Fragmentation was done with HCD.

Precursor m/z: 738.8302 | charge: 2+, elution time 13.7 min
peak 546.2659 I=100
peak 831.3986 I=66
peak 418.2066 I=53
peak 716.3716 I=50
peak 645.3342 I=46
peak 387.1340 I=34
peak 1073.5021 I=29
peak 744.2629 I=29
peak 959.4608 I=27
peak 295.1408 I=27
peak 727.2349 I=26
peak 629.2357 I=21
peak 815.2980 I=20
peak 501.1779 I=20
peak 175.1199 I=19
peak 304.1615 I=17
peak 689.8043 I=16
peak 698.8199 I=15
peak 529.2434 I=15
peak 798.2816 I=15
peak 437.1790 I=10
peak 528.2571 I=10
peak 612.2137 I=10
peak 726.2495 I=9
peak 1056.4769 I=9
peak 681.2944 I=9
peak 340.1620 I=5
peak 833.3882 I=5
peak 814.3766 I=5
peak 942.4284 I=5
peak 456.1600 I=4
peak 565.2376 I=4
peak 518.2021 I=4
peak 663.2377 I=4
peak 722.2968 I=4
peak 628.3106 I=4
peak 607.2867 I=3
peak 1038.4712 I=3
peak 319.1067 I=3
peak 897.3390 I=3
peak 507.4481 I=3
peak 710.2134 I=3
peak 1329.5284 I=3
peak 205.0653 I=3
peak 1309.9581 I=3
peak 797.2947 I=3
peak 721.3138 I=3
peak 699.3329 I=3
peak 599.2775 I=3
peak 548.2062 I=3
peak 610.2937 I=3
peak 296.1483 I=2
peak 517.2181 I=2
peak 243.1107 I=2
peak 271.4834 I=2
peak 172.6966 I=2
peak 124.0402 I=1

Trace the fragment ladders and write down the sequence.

Since the precursor at m/z 738.8302 has charge 2+, its neutral mass is 1475.646 Da.

Here is the y series, read from the C-terminus and starting from water plus a proton (19.018):
y1 175.1199: +156.1021 = R
y2 304.1615: +129.0416 = E
y3 418.2066: +114.0451 = N
y4 546.2659: +128.0593 = Q
y5 645.3342: +99.0683 = V
y6 716.3716: +71.0374 = A
y7 831.3986: +115.0270 = D
y8 959.4608: +128.0622 = Q
y9 1073.5021: +114.0413 = N
From the last y ion to the whole peptide (MH+): 403.15 = a gap (residues unknown)

Partial sequence: [403.15 Da]NQDAVQNER.

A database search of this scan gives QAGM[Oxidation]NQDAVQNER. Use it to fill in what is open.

QAGM[Oxidation] weighs 403.153, for the gap of 403.15.
Peptide mass: 1475.642 Da (calculated).

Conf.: 99%
Peaks accounted for: 175.1199 = y1, 205.0653 = internal-GM[Oxidation], 243.1107 = internal-NQ, 304.1615 = y2, 319.1067 = internal-GM[Oxidation]N, 340.1620 = b4-CH4SO, 387.1340 = b4-NH3, 418.2066 = y3, 501.1779 = b5-NH3, 518.2021 = b5, 528.2571 = y4-H2O, 529.2434 = y4-NH3, 546.2659 = y4, 628.3106 = y5-NH3, 629.2357 = b6-NH3, 645.3342 = y5, 716.3716 = y6, 744.2629 = b7-NH3, 814.3766 = y7-NH3, 815.2980 = b8-NH3, 831.3986 = y7, 942.4284 = y8-NH3, 959.4608 = y8, 1056.4769 = y9-NH3, 1073.5021 = y9